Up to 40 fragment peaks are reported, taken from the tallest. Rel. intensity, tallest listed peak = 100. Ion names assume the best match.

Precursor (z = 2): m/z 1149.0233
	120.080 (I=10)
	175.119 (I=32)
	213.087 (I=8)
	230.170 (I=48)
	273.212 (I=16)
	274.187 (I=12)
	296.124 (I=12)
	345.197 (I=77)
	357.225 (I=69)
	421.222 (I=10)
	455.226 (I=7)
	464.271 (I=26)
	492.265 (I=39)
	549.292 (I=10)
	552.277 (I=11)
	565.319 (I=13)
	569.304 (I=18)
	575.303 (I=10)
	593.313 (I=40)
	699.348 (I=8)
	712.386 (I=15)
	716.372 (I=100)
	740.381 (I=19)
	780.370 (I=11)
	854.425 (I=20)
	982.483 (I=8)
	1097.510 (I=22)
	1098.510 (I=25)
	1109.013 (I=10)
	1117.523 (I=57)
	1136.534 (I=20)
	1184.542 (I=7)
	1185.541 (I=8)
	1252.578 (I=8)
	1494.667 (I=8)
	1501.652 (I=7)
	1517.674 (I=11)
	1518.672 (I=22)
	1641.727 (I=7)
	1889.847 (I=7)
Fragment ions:
  120.080 imm F
  175.119 y1
  213.087 int(PD)
  230.170 whole tag
  274.187 y2
  345.197 b1
  357.225 y3-CH4SO
  421.222 y3
  464.271 a2
  492.265 b2
  565.319 a3
  569.304 y5-CH4SO
  575.303 b3-H2O
  593.313 b3
  712.386 a4
  716.372 y6-CH4SO
  740.381 b4
  780.370 y6
  854.425 b5
  982.483 b6
  1097.510 b7
  1098.510 b7 M+1
  1136.534 y10-CH4SO
  1184.542 b8
  1185.541 b8 M+1
  1517.674 b11
Ranked matches:
#1 [+229.1629]-DFTFNQDSFADFPDM[+15.9949]VR, secure
Mods: a TMT 6/10/11-plex tag on the N-terminus and oxidation on M15; Calculated mass: 2296.0309 Da; Precursor mass error: +0.5 ppm; Explained intensity: 78%; Bonds covered: 12 of 16; Source protein: Lysosomal alpha-glucosidase (Gaa, P70699); Stretches of unproven order: F9-D11, F12-D14

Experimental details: Species listed for the study: Homo sapiens and Mus musculus. The sample: method: TMT isobaric labelling, high pH reversed-phase fractionation, nanoLC-MS/MS DDA; fraction: fraction 11. Digestion of the proteins employed trypsin. Fragment ions were generated by HCD.